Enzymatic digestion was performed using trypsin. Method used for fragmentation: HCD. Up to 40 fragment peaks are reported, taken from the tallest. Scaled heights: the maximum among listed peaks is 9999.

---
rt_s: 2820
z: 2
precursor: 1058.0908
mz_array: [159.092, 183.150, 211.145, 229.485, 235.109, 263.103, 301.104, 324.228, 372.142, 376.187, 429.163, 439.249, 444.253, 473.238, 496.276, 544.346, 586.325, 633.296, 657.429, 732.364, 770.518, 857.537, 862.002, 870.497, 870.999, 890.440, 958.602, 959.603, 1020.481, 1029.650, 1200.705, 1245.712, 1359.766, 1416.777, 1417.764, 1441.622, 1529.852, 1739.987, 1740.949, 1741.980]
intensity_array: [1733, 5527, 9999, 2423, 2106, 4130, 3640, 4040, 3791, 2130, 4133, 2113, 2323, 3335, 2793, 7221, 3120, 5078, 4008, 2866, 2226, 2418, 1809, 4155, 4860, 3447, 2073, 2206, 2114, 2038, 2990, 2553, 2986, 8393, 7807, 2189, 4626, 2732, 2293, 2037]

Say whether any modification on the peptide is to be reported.
None.

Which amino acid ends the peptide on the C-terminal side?
It is lysine (K).

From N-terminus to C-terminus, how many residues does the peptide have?
Residue count: 20.

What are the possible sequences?
FDIPLLGDNTATSIIGLNIK
Confidence: 0.99

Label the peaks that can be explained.
internal IP	211.145
y(14)	1416.777
y(5)	544.346
internal IP-28	183.150
y(17)^2 iso1	870.999
y(15)	1529.852
y(17)^2	870.497
b(2)	263.103
internal IPL	324.228
y(6)	657.429
b(4)	473.238
b(5)	586.325
y(13)	1359.766
internal PLLGD	496.276
y(17)	1739.987
y(8)	857.537
y(7)	770.518
y(9) iso1	959.603
b(3)	376.187
a(2)	235.109
y(9)	958.602
y(10)	1029.650
y(17)-17^2	862.002

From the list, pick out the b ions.
b2, b3, b4 and b5.

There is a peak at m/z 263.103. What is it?
The ion b(2) accounts for m/z 263.103: the first 2 residues (FD), charge 1+.

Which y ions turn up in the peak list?
y5, y6, y7, y8, y9, y10, y13, y14, y15 and y17.

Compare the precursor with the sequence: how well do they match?
The computed m/z is 1058.0884; the error is therefore +2.2 ppm.